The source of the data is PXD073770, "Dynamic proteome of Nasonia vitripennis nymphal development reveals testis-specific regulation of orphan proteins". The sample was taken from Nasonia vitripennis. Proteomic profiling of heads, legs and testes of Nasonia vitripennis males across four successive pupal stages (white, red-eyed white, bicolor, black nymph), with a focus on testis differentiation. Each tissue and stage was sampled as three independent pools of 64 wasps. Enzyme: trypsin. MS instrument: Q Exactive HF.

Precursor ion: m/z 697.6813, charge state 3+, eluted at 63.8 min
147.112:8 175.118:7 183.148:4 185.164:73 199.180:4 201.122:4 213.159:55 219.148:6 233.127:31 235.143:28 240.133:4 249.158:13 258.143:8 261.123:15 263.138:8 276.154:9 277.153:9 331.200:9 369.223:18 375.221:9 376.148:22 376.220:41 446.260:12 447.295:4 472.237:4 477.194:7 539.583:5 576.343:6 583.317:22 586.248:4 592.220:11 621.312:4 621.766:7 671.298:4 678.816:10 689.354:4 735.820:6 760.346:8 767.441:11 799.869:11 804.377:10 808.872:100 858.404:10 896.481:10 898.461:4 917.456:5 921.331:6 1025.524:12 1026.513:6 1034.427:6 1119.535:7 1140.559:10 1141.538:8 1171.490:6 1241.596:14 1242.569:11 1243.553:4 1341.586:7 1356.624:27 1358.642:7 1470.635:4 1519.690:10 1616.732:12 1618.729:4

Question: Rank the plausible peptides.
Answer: VIYVPYDTDEEAIHAVEK (99%)

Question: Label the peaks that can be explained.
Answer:
147.112 y1
276.154 y2
375.221 y3
446.260 y4
583.317 y5
767.441 y7
896.481 y8
1025.524 y9
1140.559 y10
1241.596 y11
1356.624 y12
678.816 y12(2+)
1519.690 y13
760.346 y13(2+)
1616.732 y14
808.872 y14(2+)
858.404 y15(2+)
213.159 b2
376.220 b3
258.143 y2-18
799.869 y14-18(2+)
185.164 a2
233.127 PY-28 internal
235.143 YV-28 internal
249.158 IY-28 internal
261.123 PY internal
263.138 YV internal
277.153 IY internal
376.148 PYD internal
477.194 PYDT internal
592.220 PYDTD internal

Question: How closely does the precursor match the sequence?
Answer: Theoretical m/z = 697.6809, thus error = +0.6 ppm.